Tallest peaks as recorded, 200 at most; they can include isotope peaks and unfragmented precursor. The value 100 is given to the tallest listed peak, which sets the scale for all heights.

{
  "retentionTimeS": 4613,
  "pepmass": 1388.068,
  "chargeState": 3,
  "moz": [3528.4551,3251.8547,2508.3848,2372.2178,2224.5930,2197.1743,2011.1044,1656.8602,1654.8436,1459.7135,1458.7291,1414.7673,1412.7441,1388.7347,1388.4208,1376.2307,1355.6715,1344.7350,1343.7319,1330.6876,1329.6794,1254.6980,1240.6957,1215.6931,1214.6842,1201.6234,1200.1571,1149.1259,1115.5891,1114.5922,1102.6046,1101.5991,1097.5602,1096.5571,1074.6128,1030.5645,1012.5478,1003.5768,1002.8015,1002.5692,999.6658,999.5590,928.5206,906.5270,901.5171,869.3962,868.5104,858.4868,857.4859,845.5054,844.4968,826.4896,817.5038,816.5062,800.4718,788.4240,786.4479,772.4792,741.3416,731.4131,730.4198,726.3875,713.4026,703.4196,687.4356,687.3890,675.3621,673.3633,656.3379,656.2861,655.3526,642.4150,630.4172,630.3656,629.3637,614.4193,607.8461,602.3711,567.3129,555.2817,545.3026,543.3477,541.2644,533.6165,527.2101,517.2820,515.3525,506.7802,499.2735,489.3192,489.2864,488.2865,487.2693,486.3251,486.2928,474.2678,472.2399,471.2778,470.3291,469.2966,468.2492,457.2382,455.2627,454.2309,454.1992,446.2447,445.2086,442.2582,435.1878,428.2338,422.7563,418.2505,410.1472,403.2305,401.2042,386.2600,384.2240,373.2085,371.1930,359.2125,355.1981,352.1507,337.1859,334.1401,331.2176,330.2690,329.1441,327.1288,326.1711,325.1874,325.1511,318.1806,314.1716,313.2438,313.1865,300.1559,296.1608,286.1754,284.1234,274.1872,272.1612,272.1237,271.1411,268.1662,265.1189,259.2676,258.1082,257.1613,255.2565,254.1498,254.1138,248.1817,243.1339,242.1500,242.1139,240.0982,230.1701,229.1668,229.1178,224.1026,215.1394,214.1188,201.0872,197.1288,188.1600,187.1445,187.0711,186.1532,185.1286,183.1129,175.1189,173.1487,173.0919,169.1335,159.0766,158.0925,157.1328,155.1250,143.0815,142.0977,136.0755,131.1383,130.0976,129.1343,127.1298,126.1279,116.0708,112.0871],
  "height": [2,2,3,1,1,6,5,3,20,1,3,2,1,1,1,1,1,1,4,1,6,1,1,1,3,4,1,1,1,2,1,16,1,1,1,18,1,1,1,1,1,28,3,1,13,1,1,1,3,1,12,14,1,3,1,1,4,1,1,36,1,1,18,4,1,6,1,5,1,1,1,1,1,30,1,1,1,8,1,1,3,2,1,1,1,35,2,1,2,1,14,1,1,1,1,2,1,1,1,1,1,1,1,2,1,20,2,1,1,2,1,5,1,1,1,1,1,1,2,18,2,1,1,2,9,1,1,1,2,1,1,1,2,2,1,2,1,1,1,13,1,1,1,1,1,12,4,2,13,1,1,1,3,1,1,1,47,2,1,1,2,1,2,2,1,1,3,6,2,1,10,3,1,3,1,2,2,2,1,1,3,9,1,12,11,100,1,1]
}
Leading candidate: [TMT6plex]-ESALTIGEALEATSYTVGQK[TMT6plex]PVEQSDAAAIQAAEVR
Conf.: 99%
Calculated monoisotopic mass: 4161.1847 Da | Explained intensity: 84% | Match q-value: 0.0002 | Source protein: SMP domain-containing protein (KIW84_065611, A0A9D4WDI4) | Taxon: Pisum sativum | Observed mass: 4161.182 Da | Residues the ladder does not order: T13-V17, G18-K20, P21-V22
Peak annotations: [(175.12, "y1"), (274.19, "y2"), (403.23, "y3"), (474.27, "y4"), (545.30, "y5"), (673.36, "y6"), (337.19, "y6^2"), (786.45, "y7"), (857.49, "y8"), (928.52, "y9"), (999.56, "y10"), (1114.59, "y11"), (1201.62, "y12"), (1329.68, "y13"), (1458.73, "y14"), (1654.84, "y16"), (2197.17, "y19"), (359.21, "b1"), (446.24, "b2"), (517.28, "b3"), (630.37, "b4"), (731.41, "b5"), (844.50, "b6"), (901.52, "b7"), (1030.56, "b8"), (1101.60, "b9"), (1214.68, "b10"), (1343.73, "b11"), (1414.77, "b12"), (2508.38, "b20"), (1254.70, "b20^2"), (158.09, "y1-NH3"), (257.16, "y2-NH3"), (457.24, "y4-NH3"), (655.35, "y6-H2O"), (656.34, "y6-NH3"), (428.23, "b2-H2O"), (499.27, "b3-H2O"), (713.40, "b5-H2O"), (826.49, "b6-H2O"), (1012.55, "b8-H2O"), (331.22, "a1"), (418.25, "a2"), (489.29, "a3"), (602.37, "a4"), (703.42, "a5"), (816.51, "a6"), (1002.57, "a8"), (143.08, "int. AA"), (157.13, "int. AL-CO"), (159.08, "int. SA"), (169.13, "int. PV-CO"), (173.09, "int. AT"), (185.13, "int. AL"), (187.07, "int. GE"), (187.14, "int. LT-CO"), (197.13, "int. PV"), (201.09, "int. EA"), (214.12, "int. AAA"), (215.14, "int. LT"), (229.12, "int. VE"), (240.10, "int. EQ-H2O"), (242.15, "int. IQ"), (243.13, "int. LE"), (254.11, "int. AAE-H2O"), (254.15, "int. SAL-H2O"), (258.11, "int. EQ"), (265.12, "int. YT"), (268.17, "int. ALT-H2O"), (271.14, "int. QAA"), (272.12, "int. AAE"), (272.16, "int. SAL"), (286.18, "int. ALT"), (296.16, "int. EAL-H2O"), (300.16, "int. IGE"), (313.19, "int. AIQ"), (314.17, "int. EAL"), (326.17, "int. PVE"), (329.14, "int. DAAA"), (334.14, "int. TSY-H2O"), (352.15, "int. TSY"), (371.19, "int. IGEA"), (373.21, "int. SALT"), (384.22, "int. AAIQ"), (401.20, "int. TIGE"), (454.23, "int. PVEQ"), (486.33, "int. QK[TMT6plex]"), (541.26, "int. PVEQS"), (543.35, "int. GQK[TMT6plex]"), (642.42, "int. VGQK[TMT6plex]"), (656.29, "int. PVEQSD"), (112.09, "imm(R-NH3)"), (136.08, "imm(Y)"), (230.17, "tag ion"), (126.13, "reporter ion"), (127.13, "reporter ion"), (129.13, "reporter ion"), (131.14, "reporter ion"), (817.50, "a6 M+1"), (845.51, "b6 M+1"), (858.49, "y8 M+1"), (1003.58, "a8 M+1"), (1102.60, "b9 M+1"), (1115.59, "y11 M+1"), (1215.69, "b10 M+1"), (1330.69, "y13 M+1"), (1344.74, "b11 M+1")]

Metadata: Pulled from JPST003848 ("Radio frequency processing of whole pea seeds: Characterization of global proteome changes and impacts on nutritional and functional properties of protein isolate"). Origin (species): Lathyrus oleraceus subsp. oleraceus. Sample details: material: seed protein isolate. Proteins were cut into peptides with trypsin. Instrument = Q Exactive.